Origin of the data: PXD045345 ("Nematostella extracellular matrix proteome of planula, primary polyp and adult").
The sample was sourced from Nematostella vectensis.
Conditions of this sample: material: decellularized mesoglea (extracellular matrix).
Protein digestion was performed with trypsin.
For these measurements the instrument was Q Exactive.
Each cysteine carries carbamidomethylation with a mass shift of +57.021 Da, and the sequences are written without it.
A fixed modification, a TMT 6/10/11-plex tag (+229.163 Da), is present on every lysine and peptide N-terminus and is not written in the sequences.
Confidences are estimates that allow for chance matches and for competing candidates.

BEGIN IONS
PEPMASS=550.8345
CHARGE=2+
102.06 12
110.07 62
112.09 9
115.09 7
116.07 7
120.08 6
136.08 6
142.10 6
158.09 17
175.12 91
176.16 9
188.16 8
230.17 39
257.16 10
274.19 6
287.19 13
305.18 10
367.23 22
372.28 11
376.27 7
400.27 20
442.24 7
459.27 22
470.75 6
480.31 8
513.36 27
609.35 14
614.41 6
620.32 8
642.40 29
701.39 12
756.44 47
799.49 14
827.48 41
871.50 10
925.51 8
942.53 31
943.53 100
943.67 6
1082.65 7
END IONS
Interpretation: GILENAVR
Chance of being right: 99%
Modifications: only the fixed ones
Monoisotopic mass: 1099.6552 Da
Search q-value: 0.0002
Protein's organism: Nematostella vectensis
What each peak is: 175.12 -> y1; 756.44 -> b5; 827.48 -> b6; 230.17 -> intact tag; 642.40 -> b4; 513.36 -> b3; 459.27 -> y4; 400.27 -> b2; 158.09 -> y1-NH3; 799.49 -> a6; 287.19 -> b1; 102.06 -> imm. E; 701.39 -> y6; 372.28 -> a2; 257.16 -> y2-NH3; 112.09 -> imm. R-NH3; 442.24 -> y4-NH3; 614.41 -> a4; 274.19 -> y2